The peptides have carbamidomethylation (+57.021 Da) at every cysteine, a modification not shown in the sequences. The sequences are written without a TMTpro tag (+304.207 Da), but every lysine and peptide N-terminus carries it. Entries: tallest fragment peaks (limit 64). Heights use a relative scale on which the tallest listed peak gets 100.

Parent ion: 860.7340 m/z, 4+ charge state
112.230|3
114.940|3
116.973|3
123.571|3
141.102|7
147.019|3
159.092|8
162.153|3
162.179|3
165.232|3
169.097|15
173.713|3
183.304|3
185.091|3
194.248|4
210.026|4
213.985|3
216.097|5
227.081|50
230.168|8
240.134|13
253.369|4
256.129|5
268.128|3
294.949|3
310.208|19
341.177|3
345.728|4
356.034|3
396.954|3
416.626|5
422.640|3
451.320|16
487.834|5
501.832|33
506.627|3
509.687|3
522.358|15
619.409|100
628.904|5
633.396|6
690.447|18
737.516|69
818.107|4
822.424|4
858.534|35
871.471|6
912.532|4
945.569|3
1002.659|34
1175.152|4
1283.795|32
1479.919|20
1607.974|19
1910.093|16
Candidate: KPPAPPSPVQSQSPSTNWSPAAPAK 0.99
Error: -0.4 ppm
Matched intensity: 75%
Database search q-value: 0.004
Precursor neutral mass: 3438.907 Da
Fragment ions:
451.320 y(1)
522.358 y(2)
619.409 y(3)
310.208 y(3) 2+
690.447 y(4)
345.728 y(4) 2+
858.534 y(6)
945.569 y(7)
737.516 b(1)
1002.659 b(4)
501.832 b(4) 2+
1283.795 b(7)
1479.919 b(9)
1607.974 b(10)
1910.093 b(13)
633.396 b(7)-H2O 2+
141.102 int PA-CO
169.097 int PA
185.091 int PS
216.097 int QS
240.134 int PAA
256.129 int SPA
159.092 imm. W

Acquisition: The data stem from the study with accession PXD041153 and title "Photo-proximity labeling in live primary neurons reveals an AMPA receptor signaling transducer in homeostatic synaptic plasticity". Organism(s): Rattus norvegicus. Recorded for this sample: material: primary neurons. The proteins underwent trypsin digestion. Acquired on Orbitrap Exploris 480. These are deconvoluted peaks, so an ion of higher charge, the precursor included, can appear at its 1+ m/z.